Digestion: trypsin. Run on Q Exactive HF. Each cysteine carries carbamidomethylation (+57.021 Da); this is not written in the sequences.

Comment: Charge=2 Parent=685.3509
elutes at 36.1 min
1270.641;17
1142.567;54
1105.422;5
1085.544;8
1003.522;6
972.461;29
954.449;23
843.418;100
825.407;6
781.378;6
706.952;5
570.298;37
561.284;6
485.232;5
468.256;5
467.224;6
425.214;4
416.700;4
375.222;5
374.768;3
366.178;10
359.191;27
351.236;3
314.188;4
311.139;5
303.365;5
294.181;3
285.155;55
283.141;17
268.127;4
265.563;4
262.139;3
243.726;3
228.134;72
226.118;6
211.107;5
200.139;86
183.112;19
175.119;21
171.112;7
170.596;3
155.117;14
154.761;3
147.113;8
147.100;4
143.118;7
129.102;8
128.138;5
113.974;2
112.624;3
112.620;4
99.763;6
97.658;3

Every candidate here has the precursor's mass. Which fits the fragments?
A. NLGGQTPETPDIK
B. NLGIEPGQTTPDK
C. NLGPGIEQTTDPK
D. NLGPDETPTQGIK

Final answer: B, NLGIEPGQTTPDK. Matching the b and y ions to the spectrum gives 6 for A, 10 for B, 7 for C and 5 for D.

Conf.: 99%
Fragment assignments:
147.113 → y(1)
262.139 → y(2)
359.191 → y(3)
561.284 → y(5)
843.418 → y(8)
972.461 → y(9)
1085.544 → y(10)
1142.567 → y(11)
228.134 → b(2)
285.155 → b(3)
129.102 → y(1)-H2O
825.407 → y(8)-H2O
954.449 → y(9)-H2O
211.107 → b(2)-NH3
268.127 → b(3)-NH3
200.139 → a(2)
143.118 → internal LG-CO
171.112 → internal LG
283.141 → internal PGQ
485.232 → internal PGQTT